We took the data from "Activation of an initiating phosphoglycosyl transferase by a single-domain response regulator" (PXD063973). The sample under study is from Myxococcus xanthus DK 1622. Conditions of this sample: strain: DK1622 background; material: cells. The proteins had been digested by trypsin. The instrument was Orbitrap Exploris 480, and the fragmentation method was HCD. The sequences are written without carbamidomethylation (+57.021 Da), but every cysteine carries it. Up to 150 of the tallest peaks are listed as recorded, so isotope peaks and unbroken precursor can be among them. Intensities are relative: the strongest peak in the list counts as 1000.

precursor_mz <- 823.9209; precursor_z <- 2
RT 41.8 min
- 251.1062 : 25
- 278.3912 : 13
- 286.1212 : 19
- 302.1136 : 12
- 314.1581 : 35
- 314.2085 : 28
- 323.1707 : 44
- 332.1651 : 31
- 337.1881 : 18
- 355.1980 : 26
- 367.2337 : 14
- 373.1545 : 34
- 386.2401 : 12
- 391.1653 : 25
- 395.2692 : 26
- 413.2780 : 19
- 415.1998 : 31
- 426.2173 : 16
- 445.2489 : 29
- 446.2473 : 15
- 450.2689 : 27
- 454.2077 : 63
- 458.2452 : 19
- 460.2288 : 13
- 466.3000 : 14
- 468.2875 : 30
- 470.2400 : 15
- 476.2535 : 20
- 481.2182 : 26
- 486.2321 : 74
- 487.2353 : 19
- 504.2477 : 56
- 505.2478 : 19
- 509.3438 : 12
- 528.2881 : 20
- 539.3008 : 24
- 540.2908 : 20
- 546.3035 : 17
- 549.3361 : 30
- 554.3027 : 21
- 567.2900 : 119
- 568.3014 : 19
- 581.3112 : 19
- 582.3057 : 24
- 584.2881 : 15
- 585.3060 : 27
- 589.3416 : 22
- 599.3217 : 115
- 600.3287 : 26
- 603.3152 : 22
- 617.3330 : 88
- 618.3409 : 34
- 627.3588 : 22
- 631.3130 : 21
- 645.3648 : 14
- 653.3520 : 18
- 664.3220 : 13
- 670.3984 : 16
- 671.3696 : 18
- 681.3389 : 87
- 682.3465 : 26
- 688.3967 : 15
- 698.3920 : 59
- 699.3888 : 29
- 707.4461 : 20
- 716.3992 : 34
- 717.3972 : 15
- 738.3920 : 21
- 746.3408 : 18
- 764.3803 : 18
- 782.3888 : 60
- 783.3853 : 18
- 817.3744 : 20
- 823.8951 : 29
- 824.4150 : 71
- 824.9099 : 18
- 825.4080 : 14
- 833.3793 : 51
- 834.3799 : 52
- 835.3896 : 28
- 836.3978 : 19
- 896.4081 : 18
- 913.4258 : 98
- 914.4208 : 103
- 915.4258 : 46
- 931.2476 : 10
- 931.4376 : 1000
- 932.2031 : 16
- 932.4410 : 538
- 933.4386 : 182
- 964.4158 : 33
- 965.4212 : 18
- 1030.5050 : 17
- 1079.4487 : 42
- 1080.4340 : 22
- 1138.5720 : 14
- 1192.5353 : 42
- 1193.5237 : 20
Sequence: ATMSLLVPPQMLNTM
Match probability: 90%
Next best: none in contention
Mods: none | Error: +1.9 ppm | Explained intensity: 62% | Bonds covered: 6 of 14 | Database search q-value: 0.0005 | Source protein: L-lysine 2,3-aminomutase (MXAN_4699, Q1D3A8) | Protein positions: 87-101 | Residues the ladder does not order: A1-S4, P9-N13, T14-M15
Assigned peaks: 251.1062 [y2]; 834.3799 [y7]; 931.4376 [y8]; 1030.5050 [y9]; 391.1653 [b4]; 504.2477 [b5]; 617.3330 [b6]; 716.3992 [b7]; 913.4258 [y8-H2O]; 286.1212 [b3-H2O]; 373.1545 [b4-H2O]; 599.3217 [b6-H2O]; 698.3920 [b7-H2O]; 476.2535 [a5]; 589.3416 [a6]; 314.2085 [int. SLL]; 323.1707 [int. PPQ]; 332.1651 [int. MSL]; 413.2780 [int. SLLV]; 445.2489 [int. MSLL]; 470.2400 [int. PQML]; 487.2353 [int. QMLN]; 584.2881 [int. PQMLN]; 681.3389 [int. PPQMLN]; 505.2478 [b5 isotope]; 600.3287 [b6-H2O isotope]; 618.3409 [b6 isotope]; 682.3465 [int. PPQMLN isotope]; 699.3888 [b7-H2O isotope]; 717.3972 [b7 isotope]; 835.3896 [y7 isotope]; 836.3978 [y7 2nd isotope]; 932.4410 [y8 isotope]; 933.4386 [y8 2nd isotope]